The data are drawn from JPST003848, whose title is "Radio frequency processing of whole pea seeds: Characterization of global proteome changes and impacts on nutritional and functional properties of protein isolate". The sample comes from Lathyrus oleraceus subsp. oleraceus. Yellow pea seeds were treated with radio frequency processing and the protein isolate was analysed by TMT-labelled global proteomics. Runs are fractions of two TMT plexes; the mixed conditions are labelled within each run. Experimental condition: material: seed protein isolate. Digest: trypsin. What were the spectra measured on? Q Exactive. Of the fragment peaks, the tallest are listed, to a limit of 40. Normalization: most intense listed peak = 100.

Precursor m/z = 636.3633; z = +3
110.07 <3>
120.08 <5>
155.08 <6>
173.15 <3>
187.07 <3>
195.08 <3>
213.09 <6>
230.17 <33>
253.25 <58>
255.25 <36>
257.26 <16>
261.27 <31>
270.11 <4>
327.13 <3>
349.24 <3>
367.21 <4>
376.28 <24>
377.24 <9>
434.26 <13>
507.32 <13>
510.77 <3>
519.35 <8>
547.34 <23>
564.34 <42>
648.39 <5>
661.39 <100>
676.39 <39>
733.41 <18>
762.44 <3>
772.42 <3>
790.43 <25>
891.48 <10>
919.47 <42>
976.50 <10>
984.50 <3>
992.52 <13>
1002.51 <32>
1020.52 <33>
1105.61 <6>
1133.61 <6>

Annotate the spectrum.
imm. F (120.08), int PG (155.08), int EG (187.07), cleaved tag (230.17), a1 (349.24), y1 (376.28), b1 (377.24), b2 (434.26), y2 (507.32), a3 (519.35), b3 (547.34), y3 (564.34), a4 (648.39), y4 (661.39), b4 (676.39), b5 (733.41), a6 (762.44), b6-H2O (772.42), b6 (790.43), a7 (891.48), b7 (919.47), a8 (992.52), b8-H2O (1002.51), b8 (1020.52), a9 (1105.61), b9 (1133.61)

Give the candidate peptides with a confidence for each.
(tmt)-FGLEGGETLIPGMK(tmt), 0.99

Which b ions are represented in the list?
b1, b2, b3, b4, b5, b6, b7, b8 and b9.

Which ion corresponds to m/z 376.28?
That's y1 at m/z 376.28, in other words the last residue (K), charge 1+.

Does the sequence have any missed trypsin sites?
The peptide contains none.